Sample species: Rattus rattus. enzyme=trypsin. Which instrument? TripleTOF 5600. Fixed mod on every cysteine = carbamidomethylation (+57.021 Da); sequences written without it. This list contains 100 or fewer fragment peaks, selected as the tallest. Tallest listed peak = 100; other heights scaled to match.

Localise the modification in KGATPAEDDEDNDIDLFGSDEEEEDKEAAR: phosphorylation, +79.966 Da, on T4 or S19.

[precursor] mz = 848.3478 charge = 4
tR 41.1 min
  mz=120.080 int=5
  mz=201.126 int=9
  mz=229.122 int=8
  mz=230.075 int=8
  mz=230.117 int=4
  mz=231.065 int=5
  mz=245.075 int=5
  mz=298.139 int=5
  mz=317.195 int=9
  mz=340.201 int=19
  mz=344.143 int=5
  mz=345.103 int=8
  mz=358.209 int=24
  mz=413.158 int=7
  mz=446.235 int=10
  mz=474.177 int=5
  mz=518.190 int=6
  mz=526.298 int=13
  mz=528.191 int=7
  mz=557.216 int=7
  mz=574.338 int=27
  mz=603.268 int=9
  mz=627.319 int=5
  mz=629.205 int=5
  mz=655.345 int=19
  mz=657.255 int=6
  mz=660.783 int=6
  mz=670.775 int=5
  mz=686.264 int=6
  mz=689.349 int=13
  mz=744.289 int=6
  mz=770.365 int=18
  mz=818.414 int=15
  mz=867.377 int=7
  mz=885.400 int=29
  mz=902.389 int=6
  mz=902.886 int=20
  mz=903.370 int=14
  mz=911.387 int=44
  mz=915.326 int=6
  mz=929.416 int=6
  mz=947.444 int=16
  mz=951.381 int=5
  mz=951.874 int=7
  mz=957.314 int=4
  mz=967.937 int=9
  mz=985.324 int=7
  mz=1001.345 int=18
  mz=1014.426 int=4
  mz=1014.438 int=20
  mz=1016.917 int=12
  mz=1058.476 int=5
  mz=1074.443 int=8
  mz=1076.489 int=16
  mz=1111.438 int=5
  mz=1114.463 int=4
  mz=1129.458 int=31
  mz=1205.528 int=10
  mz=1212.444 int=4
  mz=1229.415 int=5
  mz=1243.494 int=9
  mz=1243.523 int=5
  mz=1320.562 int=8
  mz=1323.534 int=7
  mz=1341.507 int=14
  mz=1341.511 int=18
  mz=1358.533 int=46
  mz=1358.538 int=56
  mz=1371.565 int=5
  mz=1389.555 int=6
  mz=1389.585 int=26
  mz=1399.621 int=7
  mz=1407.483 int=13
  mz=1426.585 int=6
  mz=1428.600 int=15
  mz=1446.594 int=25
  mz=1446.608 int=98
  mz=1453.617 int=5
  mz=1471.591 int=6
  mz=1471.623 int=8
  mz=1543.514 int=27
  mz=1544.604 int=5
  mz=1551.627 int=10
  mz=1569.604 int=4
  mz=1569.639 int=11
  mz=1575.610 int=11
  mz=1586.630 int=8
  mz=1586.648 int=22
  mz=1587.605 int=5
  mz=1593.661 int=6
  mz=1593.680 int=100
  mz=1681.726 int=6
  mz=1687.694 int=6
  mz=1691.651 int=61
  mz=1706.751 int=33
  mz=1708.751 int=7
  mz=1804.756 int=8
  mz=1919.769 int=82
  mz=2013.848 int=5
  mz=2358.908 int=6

S19 carries the modification: KGATPAEDDEDNDIDLFGS[+79.9663]DEEEEDKEAAR. S19 accounts for b13 at 1358.533, y14 at 1691.651 and y16 at 1919.769, which T4 cannot do.

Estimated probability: 99%
Explained peaks:
y3	317.195
y4	446.235
y5	574.338
y6	689.349
y7	818.414
y8	947.444
y9	1076.489
y10	1205.528
y10(2+)	603.268
y11	1320.562
y11(2+)	660.783
y12(2+)	744.289
y13	1544.604
y14	1691.651
y15	1804.756
y16	1919.769
y17(2+)	1016.917
y18(2+)	1074.443
b4	358.209
b6	526.298
b7	655.345
b8	770.365
b9	885.400
b10	1014.438
b11	1129.458
b12	1243.494
b13	1358.533
b14	1471.623
b15	1586.648
y8-H2O	929.416
y9-H2O	1058.476
y12-H3PO4	1389.585
y13-H3PO4	1446.594
y14-H3PO4	1593.661
y15-H3PO4	1706.751
y16-H3PO4(2+)	911.387
y16-H2O(2+)	951.381
y16-NH3(2+)	951.874
y17-H3PO4(2+)	967.937
y20-H2O	2358.908
b3-H2O(2+)	120.080
b4-H2O	340.201
b9-H2O	867.377
b11-H2O	1111.438
b13-NH3	1341.507
b13-H2O(2+)	670.775
b14-H2O	1453.617
b15-NH3	1569.604
b16-H2O	1681.726
internal-ED	245.075
internal-PAE	298.139
internal-DID	344.143
internal-DND	345.103
internal-PAEDD	528.191